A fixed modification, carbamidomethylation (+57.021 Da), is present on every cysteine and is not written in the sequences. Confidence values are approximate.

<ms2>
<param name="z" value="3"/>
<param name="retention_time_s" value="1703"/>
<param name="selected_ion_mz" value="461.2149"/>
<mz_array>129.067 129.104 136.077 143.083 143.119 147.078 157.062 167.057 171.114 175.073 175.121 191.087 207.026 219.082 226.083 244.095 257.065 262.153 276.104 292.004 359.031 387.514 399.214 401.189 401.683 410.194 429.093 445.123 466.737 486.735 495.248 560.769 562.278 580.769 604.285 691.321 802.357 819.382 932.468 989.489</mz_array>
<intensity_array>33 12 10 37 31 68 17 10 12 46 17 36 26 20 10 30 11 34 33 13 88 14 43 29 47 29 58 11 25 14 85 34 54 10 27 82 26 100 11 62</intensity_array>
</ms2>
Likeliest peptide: SSSMGLQEYHSR, very strong
Chemical formula: C56H88N18O21S
Share of listed intensity explained: 75%
Cleavages seen: 10 of 11
Source protein: Rab11 family-interacting protein 3 (RAB11FIP3, O75154)
Residues: 646-657
Assigned peaks: y6 at 819.382 | y8++ at 495.248 | b7 at 691.321 | a2 at 147.078 | y8 at 989.489 | y4 at 562.278 | y6-NH3++ at 401.683 | b2 at 175.073 | y3 at 399.214 | internal SM-CO at 191.087 | y9++ at 560.769 | y2 at 262.153 | internal SMG at 276.104 | internal GL-CO at 143.119 | b3-H2O at 244.095 | y6-H2O++ at 401.189 | y6++ at 410.194 | y10++ at 604.285 | y6-NH3 at 802.357 | y7++ at 466.737 | internal SM at 219.082 | b2-H2O at 157.062 | y1 at 175.121 | y8-NH3++ at 486.735 | internal GL at 171.114 | y7 at 932.468 | imm(Y) at 136.077

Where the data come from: Species: Homo sapiens. Protein digestion was performed with trypsin. The experiment used HCD for fragmentation.